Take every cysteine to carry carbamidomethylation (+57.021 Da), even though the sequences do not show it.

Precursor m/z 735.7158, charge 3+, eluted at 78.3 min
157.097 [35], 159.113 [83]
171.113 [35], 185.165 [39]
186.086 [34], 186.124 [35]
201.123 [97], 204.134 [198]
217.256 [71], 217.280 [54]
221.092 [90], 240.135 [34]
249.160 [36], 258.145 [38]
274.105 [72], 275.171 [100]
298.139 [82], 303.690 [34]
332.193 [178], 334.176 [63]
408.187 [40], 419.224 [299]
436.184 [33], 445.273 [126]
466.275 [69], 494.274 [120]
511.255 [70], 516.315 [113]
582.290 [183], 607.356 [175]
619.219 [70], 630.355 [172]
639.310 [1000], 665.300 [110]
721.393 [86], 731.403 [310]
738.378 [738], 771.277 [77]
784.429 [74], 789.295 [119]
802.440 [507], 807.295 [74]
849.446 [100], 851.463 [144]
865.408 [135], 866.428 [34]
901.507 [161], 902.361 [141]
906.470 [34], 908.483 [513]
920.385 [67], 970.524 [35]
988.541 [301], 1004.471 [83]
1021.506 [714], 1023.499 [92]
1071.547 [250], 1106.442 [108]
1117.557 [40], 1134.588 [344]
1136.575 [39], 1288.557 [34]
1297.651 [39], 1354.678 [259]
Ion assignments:
157.097 → b2
171.113 → int(GI)
186.086 → int(QG)
186.124 → y2-18
201.123 → int(VT)
204.134 → y2
221.092 → int(YG)
240.135 → b3-18
258.145 → b3
275.171 → y3
332.193 → y4
334.176 → int(IYG)
419.224 → y5
466.275 → a5
494.274 → b5
511.255 → b10^2
582.290 → y6
607.356 → b6
639.310 → y7
721.393 → b7
738.378 → y8
851.463 → y9
906.470 → b9
908.483 → y10
1004.471 → b10-17
1021.506 → b10
1071.547 → y11
1117.557 → b11-17
1134.588 → b11
1297.651 → b12
1354.678 → b13
Matches:
  GVTVHINQGDIYGIVGYSGAGK 0.99
Modified residues: none | Precursor mass error: +1.4 ppm | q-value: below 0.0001
Another precursor seems to contribute: SGETEDSTIADISVATNAGQIK/3 at m/z 736.36, with b3 274.105, y4 445.273, y5 516.315, b6 619.219, y6 630.355, y7 731.403, y8 802.440, b8 807.295, y9 901.507, b9 920.385, y10 988.541, b11 1106.442

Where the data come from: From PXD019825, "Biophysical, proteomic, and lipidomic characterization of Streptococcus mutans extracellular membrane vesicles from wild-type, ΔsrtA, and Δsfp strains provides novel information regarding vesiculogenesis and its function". Species of origin: Streptococcus mutans serotype C. The sample: material: cytoplasmic membrane; medium: Terleckyj defined medium; genotype: wild type. The peptides come from proteins digested with trypsin. Which instrument? Q Exactive HF.